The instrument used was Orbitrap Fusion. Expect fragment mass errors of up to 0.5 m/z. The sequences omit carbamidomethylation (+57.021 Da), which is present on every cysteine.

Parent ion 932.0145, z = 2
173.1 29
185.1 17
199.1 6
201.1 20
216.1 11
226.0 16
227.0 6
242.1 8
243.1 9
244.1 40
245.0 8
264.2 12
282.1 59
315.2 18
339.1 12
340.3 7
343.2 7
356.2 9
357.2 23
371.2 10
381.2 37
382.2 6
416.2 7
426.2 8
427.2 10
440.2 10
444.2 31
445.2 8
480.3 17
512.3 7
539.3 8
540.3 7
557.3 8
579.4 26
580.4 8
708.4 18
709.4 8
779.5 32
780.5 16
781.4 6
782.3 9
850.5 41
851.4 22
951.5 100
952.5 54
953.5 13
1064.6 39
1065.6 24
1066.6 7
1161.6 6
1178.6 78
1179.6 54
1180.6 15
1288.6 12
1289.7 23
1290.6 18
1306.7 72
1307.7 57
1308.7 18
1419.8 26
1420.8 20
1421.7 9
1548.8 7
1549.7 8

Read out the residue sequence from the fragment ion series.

Converting the precursor at m/z 932.0145 (2+) to neutral mass gives 1862.014 Da.

y series, C-terminal end first, starting from the mass of water plus a proton (19.018):
y ion 185.1: +166.1 = an unread stretch
y ion 282.1: +97.0 = P
y ion 381.2: +99.1 = V
y ion 480.3: +99.1 = V
y ion 579.4: +99.1 = V
y ion 708.4: +129.0 = E
y ion 779.5: +71.1 = A
y ion 850.5: +71.0 = A
y ion 951.5: +101.0 = T
y ion 1064.6: +113.1 = L/I
y ion 1178.6: +114.0 = N
y ion 1306.7: +128.1 = K/Q
y ion 1419.8: +113.1 = L/I
y ion 1548.8: +129.0 = E
What is left from the last y ion to MH+: 314.2 = tentatively K/Q + W, order unknown

b ions, from the N-terminus, starting at a proton (1.007):
b2 201.1: +200.1 = tentatively A + E, or L/I + S, or T + V, order unknown
b3 315.2: +114.1 = N
b4 444.2: +129.0 = E
b5 557.3: +113.1 = L/I

That gives [gap 200.1]NEL(K/Q)NLTAAEVVVP[gap 166.1]; these steps do not settle the rest. Any L could be I.

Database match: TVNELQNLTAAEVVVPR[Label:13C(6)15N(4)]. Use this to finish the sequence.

- TV: calculated 200.116, observed 200.1
- R[Label:13C(6)15N(4)]: calculated 166.109, observed 166.1
Whole peptide: calculated 1862.014 Da, measured 1862.014.

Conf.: 99%
Peak annotations:
y1: 185.1
y2: 282.1
y3: 381.2
y4: 480.3
y5: 579.4
y6: 708.4
y7: 779.5
y8: 850.5
y9: 951.5
y10: 1064.6
y11: 1178.6
y12: 1306.7
y13: 1419.8
y14: 1548.8
b2: 201.1
b3: 315.2
b4: 444.2
b5: 557.3
y2-H2O: 264.2
y11-NH3: 1161.6
y12-H2O: 1288.6
y12-NH3: 1289.7
b4-H2O: 426.2
b4-NH3: 427.2
b5-H2O: 539.3
b7-NH3: 782.3
a2: 173.1
a4: 416.2
y3 isotope: 382.2
b4 isotope: 445.2
y5 isotope: 580.4
y6 isotope: 709.4
y7 isotope: 780.5
y8 isotope: 851.4
y9 isotope: 952.5
y10 isotope: 1065.6
y11 isotope: 1179.6
y12-NH3 isotope: 1290.6
y12 isotope: 1307.7
y13 isotope: 1420.8
y14 isotope: 1549.7